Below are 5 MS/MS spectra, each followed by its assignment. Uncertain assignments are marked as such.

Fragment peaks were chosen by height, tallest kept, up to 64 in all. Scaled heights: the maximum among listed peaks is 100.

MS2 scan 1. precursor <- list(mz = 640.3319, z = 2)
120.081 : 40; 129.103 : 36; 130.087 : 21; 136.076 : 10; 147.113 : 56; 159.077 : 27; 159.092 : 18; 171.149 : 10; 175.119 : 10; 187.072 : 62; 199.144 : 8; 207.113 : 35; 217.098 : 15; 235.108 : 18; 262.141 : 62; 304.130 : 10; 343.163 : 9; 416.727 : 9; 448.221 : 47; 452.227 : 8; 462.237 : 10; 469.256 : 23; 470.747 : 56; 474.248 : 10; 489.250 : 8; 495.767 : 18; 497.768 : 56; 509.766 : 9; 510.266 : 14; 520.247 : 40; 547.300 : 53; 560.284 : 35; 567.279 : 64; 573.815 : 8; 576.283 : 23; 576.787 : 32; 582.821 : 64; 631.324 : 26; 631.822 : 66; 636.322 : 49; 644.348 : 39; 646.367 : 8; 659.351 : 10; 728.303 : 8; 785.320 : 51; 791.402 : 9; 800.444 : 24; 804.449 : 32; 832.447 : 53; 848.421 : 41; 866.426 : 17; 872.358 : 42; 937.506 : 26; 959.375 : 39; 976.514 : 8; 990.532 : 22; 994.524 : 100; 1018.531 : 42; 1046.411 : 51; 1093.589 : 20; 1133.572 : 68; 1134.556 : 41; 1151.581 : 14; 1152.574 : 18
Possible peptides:
1) DAVGHRPVWDK	secure
Calculated monoisotopic mass: 1278.6469 Da
Intensity explained: 58%
Backbone bonds with an ion: 9 of 10
From protein: Echinoderm microtubule-associated protein-like 1 (Eml1, Q05BC3)
Neutral mass: 1278.649 Da
Cleavage: one end was not made by the enzyme
Annotation:
- 994.524: y(8)
- 631.822: precursor-NH3 2+
- 567.279: b(10) 2+
- 582.821: y(10) 2+
- 262.141: y(2)
- 187.072: b(2)
- 497.768: y(8) 2+
- 147.113: y(1)
- 832.447: b(8)
- 547.300: y(9) 2+
- 636.322: b(6)
- 448.221: y(3)
- 1018.531: b(9)
- 644.348: y(5)
- 129.103: y(1)-H2O
- 804.449: a(8)
- 159.077: a(2)
- 631.324: precursor-H2O 2+
- 937.506: y(7)
- 800.444: y(6)
- 469.256: y(7) 2+
- 990.532: a(9)
- 130.087: y(1)-NH3
- 1093.589: y(9)
- 159.092: immonium W
- 509.766: b(9) 2+
- 416.727: b(8) 2+
- 343.163: b(4)
- 489.250: y(8)-NH3 2+
- 976.514: y(8)-H2O
- 573.815: y(10)-H2O 2+

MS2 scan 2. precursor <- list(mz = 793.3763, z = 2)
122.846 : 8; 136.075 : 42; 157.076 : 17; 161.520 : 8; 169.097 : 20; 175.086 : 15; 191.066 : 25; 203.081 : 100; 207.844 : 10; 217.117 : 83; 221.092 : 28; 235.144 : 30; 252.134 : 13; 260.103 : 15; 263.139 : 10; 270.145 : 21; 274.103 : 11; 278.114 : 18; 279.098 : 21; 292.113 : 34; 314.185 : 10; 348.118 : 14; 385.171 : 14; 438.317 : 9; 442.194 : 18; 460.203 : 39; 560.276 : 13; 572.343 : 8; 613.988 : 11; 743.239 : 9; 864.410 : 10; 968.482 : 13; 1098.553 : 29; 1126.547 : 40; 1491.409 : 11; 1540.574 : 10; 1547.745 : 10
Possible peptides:
1) YVLTGRYDSAPATDG	probable
Calculated monoisotopic mass: 1584.7420 Da
Intensity explained: 42%
Backbone bonds with an ion: 5 of 14
From protein: Streptavidin (P22629)
Neutral mass: 1584.738 Da
Cleavage: one end was not made by the enzyme
Annotation:
- 136.075: immonium Y
- 1126.547: b(10)
- 460.203: y(5)
- 292.113: y(3)
- 235.144: a(2)
- 1098.553: a(10)
- 191.066: y(2)
- 270.145: internal PAT
- 442.194: y(5)-H2O
- 385.171: internal PATD
- 968.482: b(8)
- 252.134: internal PAT-H2O
- 274.103: y(3)-H2O
- 263.139: b(2)

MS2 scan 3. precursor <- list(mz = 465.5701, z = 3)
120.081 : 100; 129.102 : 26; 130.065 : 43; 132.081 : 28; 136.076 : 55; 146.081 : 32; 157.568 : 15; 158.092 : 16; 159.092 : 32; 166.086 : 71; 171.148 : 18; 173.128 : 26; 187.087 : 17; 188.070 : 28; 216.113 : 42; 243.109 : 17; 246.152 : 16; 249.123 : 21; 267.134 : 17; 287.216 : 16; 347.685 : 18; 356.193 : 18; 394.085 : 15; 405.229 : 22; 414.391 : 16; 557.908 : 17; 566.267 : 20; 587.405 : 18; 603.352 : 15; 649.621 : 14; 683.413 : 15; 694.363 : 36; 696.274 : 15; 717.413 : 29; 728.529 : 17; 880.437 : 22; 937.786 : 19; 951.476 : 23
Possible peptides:
1) GWTVAWKNNYR	probable
Calculated monoisotopic mass: 1393.6891 Da
Intensity explained: 27%
Backbone bonds with an ion: 4 of 10
From protein: Streptavidin (P22629)
Neutral mass: 1393.688 Da
Cleavage: one end was not made by the enzyme
Annotation:
- 136.076: immonium Y
- 216.113: a(2)
- 694.363: y(5)
- 159.092: immonium W
- 951.476: y(7)
- 880.437: y(6)
- 566.267: y(4)
- 347.685: y(5) 2+
- 158.092: y(1)-NH3

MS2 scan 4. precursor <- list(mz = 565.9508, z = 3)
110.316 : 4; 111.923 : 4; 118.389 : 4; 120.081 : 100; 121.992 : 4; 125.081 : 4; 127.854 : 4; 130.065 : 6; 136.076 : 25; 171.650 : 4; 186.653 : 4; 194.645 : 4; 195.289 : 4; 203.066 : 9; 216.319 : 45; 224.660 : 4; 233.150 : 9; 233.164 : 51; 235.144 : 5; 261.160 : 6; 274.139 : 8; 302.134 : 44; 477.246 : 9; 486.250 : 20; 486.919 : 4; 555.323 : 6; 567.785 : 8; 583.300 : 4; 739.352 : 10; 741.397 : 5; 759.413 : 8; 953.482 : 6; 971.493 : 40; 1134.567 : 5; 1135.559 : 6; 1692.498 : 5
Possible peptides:
1) FLSDVYPDGFKGHTL	probable
Calculated monoisotopic mass: 1694.8304 Da
Intensity explained: 72%
Backbone bonds with an ion: 6 of 14
From protein: Propionyl-CoA carboxylase alpha chain, mitochondrial (Pcca, Q91ZA3)
Neutral mass: 1694.831 Da
Cleavage: one end was not made by the enzyme
Annotation:
- 120.081: immonium F
- 233.164: a(2)
- 302.134: internal SDV
- 971.493: y(9)
- 136.076: immonium Y
- 486.250: y(9) 2+
- 477.246: y(9)-H2O 2+
- 233.150: y(2)
- 203.066: internal SD
- 567.785: y(10) 2+
- 759.413: y(7)
- 555.323: y(5)
- 261.160: b(2)
- 953.482: y(9)-H2O
- 1134.567: y(10)
- 741.397: y(7)-H2O

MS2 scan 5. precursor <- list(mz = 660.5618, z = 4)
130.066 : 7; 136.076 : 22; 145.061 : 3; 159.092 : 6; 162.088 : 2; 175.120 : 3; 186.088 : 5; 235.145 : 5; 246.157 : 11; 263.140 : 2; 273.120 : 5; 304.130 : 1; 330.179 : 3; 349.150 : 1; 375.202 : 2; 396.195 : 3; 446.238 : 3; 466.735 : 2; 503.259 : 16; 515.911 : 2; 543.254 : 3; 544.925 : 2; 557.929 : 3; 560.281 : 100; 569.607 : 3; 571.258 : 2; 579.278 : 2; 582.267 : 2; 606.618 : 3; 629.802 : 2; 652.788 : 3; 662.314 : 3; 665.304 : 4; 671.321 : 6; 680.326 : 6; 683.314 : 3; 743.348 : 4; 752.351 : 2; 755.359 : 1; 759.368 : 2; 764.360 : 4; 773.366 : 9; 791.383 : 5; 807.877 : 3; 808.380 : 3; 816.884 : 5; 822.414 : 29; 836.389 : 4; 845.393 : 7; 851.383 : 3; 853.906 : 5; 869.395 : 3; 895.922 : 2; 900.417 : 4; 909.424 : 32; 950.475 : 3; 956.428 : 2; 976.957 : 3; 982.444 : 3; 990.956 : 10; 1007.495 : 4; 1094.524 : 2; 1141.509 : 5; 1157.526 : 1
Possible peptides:
1) NNYRNAHSATTWSWQYVGGAEAR	uncertain
Neutral mass: 2638.218 Da
Annotation:
- 560.281: y(6)
- 909.424: b(15) 2+
- 822.414: y(8)
- 136.076: immonium Y
- 503.259: y(5)
- 246.157: y(2)
- 990.956: b(16) 2+
- 845.393: b(14) 2+
- 159.092: immonium W
- 235.145: internal YV-CO
- 186.088: internal NA
- 900.417: b(15)-H2O 2+
- 743.348: b(13)-H2O 2+
- 836.389: b(14)-H2O 2+
- 982.444: b(16)-NH3 2+
- 606.618: b(15) 3+
- 175.120: y(1)
- 446.238: y(4)
- 543.254: y(6)-NH3
- 950.475: y(9)
- 330.179: y(7) 2+
- 752.351: b(13) 2+
- 375.202: y(3)
- 466.735: y(9)-H2O 2+
- 263.140: internal YV

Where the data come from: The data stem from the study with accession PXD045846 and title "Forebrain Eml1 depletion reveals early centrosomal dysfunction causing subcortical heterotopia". The sample analysed here came from Mus musculus. Neuro2A cells transfected with BioID constructs, biotin (0.05 mM) overnight, lysis, streptavidin bead enrichment, on-bead reduction, alkylation and trypsin digestion, C18 StageTip cleanup, LC-MS/MS on Q Exactive. The digesting enzyme was trypsin. Mass spectrometer Q Exactive, fragmentation HCD.